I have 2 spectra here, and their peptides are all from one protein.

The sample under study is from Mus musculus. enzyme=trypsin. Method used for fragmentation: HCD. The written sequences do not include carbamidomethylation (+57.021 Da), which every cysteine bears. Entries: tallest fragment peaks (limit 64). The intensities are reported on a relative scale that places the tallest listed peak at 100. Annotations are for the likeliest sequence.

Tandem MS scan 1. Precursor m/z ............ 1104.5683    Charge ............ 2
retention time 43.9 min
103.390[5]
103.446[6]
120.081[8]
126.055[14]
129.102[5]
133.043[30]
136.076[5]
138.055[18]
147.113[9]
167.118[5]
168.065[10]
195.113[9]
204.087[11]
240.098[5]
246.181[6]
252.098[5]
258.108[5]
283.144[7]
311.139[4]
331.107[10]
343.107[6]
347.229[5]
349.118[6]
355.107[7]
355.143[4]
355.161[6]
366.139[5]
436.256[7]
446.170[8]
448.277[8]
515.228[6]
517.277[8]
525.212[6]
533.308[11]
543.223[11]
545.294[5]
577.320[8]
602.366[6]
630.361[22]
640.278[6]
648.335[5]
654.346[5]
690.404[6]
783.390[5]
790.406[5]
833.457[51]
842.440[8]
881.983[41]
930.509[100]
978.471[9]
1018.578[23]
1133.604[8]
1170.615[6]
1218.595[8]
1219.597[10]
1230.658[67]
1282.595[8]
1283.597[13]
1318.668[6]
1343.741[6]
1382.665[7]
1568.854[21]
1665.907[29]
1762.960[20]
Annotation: y1-H2O (129.102), C(cam) immonium (133.043), y1 (147.113), internal-PP-CO (167.118), internal-PP (195.113), y2 (246.181), b3-H2O (331.107), y3 (347.229), b3 (349.118), internal-CPP (355.143), internal-PPQI (436.256), b4 (446.170), y4 (448.277), a5 (515.228), internal-PPPPQ (517.277), b5-H2O (525.212), internal-PPPQI (533.308), b5 (543.223), y5 (577.320), internal-PPPPQI (630.361), b6 (640.278), internal-PPQIPN(+0.98) (648.335), internal-PN(+0.98)TQVI (654.346), y6 (690.404), y15++ (833.457), y16++ (881.983), y17++ (930.509), b9 (978.471), y9 (1018.578), y10 (1133.604), y11 (1230.658), y12 (1343.741), y14 (1568.854), y15 (1665.907), y16 (1762.960)
Likeliest peptide: TSCPPPPQIPN(+0.98)TQVIETTVK (almost certain)

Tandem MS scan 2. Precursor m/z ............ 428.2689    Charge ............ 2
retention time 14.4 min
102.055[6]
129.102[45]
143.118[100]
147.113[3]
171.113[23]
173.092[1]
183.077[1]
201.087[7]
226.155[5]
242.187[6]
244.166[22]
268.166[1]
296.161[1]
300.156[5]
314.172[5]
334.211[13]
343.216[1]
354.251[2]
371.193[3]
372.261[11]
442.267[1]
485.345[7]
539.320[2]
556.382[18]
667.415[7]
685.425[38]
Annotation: E immonium (102.055), y1-H2O (129.102), a2 (143.118), y1 (147.113), b2 (171.113), internal-EA-CO (173.092), internal-EA-H2O (183.077), internal-EA (201.087), y2-H2O (226.155), internal-IK (242.187), y2 (244.166), internal-IEA-H2O (296.161), b3 (300.156), internal-IEA (314.172), y6-H2O++ (334.211), y6++ (343.216), y3-H2O (354.251), b4 (371.193), y3 (372.261), internal-EAIK (442.267), y4 (485.345), y5 (556.382), y6-H2O (667.415), y6 (685.425)
Likeliest peptide: GIEAIKPK (almost certain)

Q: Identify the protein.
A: Complement factor H (Cfh, P06909).

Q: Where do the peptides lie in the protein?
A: GIEAIKPK (759-766), TSCPPPPQIPNTQVIETTVK (806-825).

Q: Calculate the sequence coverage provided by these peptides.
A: Out of 1234 residues, 28; that is 2%.